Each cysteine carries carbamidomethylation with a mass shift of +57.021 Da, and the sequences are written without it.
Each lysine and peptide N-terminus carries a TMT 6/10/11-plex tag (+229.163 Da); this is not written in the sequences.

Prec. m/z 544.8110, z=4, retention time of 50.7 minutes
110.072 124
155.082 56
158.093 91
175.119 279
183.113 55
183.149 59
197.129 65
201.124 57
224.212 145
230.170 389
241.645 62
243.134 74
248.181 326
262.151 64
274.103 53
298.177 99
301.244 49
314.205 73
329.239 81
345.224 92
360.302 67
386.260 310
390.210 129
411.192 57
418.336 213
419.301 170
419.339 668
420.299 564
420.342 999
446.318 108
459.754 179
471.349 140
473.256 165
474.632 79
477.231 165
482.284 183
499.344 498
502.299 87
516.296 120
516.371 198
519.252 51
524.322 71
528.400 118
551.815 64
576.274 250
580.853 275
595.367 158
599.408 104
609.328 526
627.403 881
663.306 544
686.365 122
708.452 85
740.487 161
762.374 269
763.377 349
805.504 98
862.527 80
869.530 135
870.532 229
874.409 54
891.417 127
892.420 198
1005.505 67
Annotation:
| m/z | ion |
|---|---|
| 110.072 | Imm-H |
| 158.093 | y1-17 |
| 175.119 | y1 |
| 230.170 | intact tag |
| 241.645 | y4(2+) |
| 345.224 | y3 |
| 459.754 | b7(2+) |
| 482.284 | y4 |
| 516.296 | b8(2+) |
| 551.815 | b9(2+) |
| 595.367 | y5 |
| 609.328 | b10(2+) |
| 686.365 | b12(2+) |
| 708.452 | y6 |
| 805.504 | y7 |
| 862.527 | y8 |
Hits: {"RGYGPTGIADPGPLLHGLR": "confident, 99%"}
Modifications: only the fixed ones | Chemical formula: C95[13C]4H159N28[15N]O26 | Monoisotopic mass: 2175.2116 Da | Precursor error: +1.5 ppm | Explained intensity: 21% | Protein match: Xaa-Pro aminopeptidase (Synpcc7942_0075, Q31S62) | Protein's organism: Synechococcus elongatus | Observed mass: 2175.215 Da | Order taken from the database: R1-G7, G17-L18
Likely interfering peptide: VGLQIEVSGEQSR/3 at m/z 544.30, with y2 262.151, b2 386.260, y3 390.210, b3 499.344, y4 519.252, y5 576.274, b4 627.403, y6 663.306, b5 740.487, y7 762.374, b6 869.530, y8 891.417

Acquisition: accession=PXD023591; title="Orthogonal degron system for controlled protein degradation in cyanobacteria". The specimen is from Synechococcus elongatus PCC 7942 = FACHB-805. Recorded for this sample: strain: PCC 7942; method: TMT labelling, nanoLC-MS/MS Q Exactive HF-X, HCD DDA; mixed conditions: uninduced, 2 h induced, 4 h induced degron system (3 replicates each). Proteins were proteolysed with trypsin.